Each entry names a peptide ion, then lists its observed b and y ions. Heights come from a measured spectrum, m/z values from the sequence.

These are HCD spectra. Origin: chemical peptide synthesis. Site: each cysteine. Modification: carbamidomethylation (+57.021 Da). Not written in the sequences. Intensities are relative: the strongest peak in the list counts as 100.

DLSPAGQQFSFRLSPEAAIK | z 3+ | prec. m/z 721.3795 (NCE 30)
147.113(15%) y1,229.118(49%) b2,260.197(10%) y2,316.150(18%) b3,331.234(5%) y3,402.271(9%) y4
566.330(2%) y10^2+,609.846(5%) y11^2+,628.366(9%) y6,683.380(9%) y12^2+,715.398(3%) y7,747.409(16%) y13^2+
811.438(8%) y14^2+,828.483(2%) y8,839.949(67%) y15^2+,875.468(58%) y16^2+,923.994(100%) y17^2+,967.510(36%) y18^2+
1218.684(2%) y11,1365.753(1%) y12

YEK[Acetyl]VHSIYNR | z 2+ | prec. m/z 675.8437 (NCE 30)
175.119(8%) y1,289.162(6%) y2,293.113(7%) b2,395.204(14%) y6^2+,444.738(4%) y7^2+,452.225(14%) y3
463.219(65%) b3,529.791(50%) y8^2+,562.287(12%) b4,565.309(11%) y4,594.312(21%) y9^2+,652.341(51%) y5
699.346(12%) b5,786.378(6%) b6,789.400(100%) y6,888.469(43%) y7,899.462(4%) b7,1058.574(21%) y8
1062.526(2%) b8,1176.568(2%) b9,1187.617(3%) y9

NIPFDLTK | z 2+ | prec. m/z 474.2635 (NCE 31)
147.113(3%) y1,228.134(13%) b2,248.160(4%) y2,360.700(26%) y6^2+,361.245(7%) y3,476.271(10%) y4
623.340(12%) y5,720.393(100%) y6

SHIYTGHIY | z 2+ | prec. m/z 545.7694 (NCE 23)
225.098(79%) b2,295.165(17%) y2,338.182(46%) b3,398.690(79%) b7^2+,455.233(100%) b8^2+,489.246(4%) y4
501.246(4%) b4,502.253(12%) y8^2+,590.293(12%) y5,753.357(50%) y6,796.374(38%) b7,866.441(58%) y7

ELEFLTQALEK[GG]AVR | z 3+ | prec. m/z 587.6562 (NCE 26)
175.119(13%) y1,243.134(24%) b2,274.187(8%) y2,294.185(8%) y4^2+,345.224(13%) y3,358.706(9%) y5^2+
372.177(12%) b3,415.248(17%) y6^2+,450.767(12%) y7^2+,514.796(16%) y8^2+,519.245(3%) b4,565.320(100%) y9^2+
587.362(19%) y4,621.862(74%) y10^2+,632.329(3%) b5,695.396(64%) y11^2+,716.405(30%) y5,759.917(40%) y12^2+
829.489(24%) y6,900.526(28%) y7,932.472(4%) b8,1028.585(8%) y8,1129.632(7%) y9

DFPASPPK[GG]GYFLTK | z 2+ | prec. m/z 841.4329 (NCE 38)
147.113(19%) y1,248.160(36%) y2,263.103(21%) b2,360.155(19%) b3,361.245(10%) y3,431.193(6%) b4
508.313(13%) y4,518.225(2%) b5,534.298(21%) y8^2+,582.824(62%) y9^2+,626.340(3%) y10^2+,671.376(6%) y5
710.385(2%) y12^2+,728.398(25%) y6,970.536(11%) y7,1067.588(53%) y8,1164.641(100%) y9,1251.673(16%) y10
1322.710(6%) y11,1419.763(4%) y12

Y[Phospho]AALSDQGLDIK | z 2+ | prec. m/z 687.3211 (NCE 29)
147.113(12%) y1,260.197(13%) y2,315.074(85%) b2,375.224(12%) y3,386.111(76%) b3,494.769(4%) y9^2+
499.195(6%) b4,545.329(11%) y5,586.227(1%) b5,673.388(13%) y6,788.415(21%) y7,829.313(1%) b7
875.447(100%) y8,988.531(45%) y9,1059.568(26%) y10